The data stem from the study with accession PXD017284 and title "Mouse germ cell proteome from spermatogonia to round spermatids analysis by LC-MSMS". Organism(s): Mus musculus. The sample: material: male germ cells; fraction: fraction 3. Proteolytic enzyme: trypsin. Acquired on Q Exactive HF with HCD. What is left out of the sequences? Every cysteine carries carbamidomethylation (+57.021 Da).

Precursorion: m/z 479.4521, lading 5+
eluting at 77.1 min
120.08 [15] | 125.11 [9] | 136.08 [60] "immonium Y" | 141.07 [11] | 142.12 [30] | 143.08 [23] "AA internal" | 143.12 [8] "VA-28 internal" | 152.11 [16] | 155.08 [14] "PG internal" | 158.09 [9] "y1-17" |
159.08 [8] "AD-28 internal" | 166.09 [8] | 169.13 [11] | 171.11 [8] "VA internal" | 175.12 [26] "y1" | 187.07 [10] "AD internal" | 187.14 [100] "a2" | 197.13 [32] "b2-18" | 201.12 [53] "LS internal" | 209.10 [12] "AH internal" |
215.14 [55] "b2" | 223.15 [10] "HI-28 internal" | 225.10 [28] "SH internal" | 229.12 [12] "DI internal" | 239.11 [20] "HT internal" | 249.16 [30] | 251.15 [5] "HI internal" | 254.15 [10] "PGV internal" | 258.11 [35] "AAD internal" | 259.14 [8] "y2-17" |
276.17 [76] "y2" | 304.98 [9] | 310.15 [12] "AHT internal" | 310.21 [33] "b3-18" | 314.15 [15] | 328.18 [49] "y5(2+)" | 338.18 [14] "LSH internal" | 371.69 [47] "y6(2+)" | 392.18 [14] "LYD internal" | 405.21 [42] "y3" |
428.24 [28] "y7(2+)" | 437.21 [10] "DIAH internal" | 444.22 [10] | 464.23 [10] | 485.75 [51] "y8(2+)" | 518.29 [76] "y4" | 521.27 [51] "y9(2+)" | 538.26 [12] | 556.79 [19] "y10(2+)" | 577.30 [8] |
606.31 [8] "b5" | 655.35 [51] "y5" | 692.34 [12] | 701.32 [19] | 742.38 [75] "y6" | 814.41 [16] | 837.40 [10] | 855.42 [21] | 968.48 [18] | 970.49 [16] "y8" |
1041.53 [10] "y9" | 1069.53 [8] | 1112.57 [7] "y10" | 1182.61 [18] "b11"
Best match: LTLYDIAHTPGVAADLSHIETR (99%)
Molecular formula: C106H169N29O34
Intensity explained: 81%
Bond coverage: 13 of 21
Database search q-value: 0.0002
Organism: Mus musculus
Order not shown by the fragments: L1-T2, L3-D5, I6-G11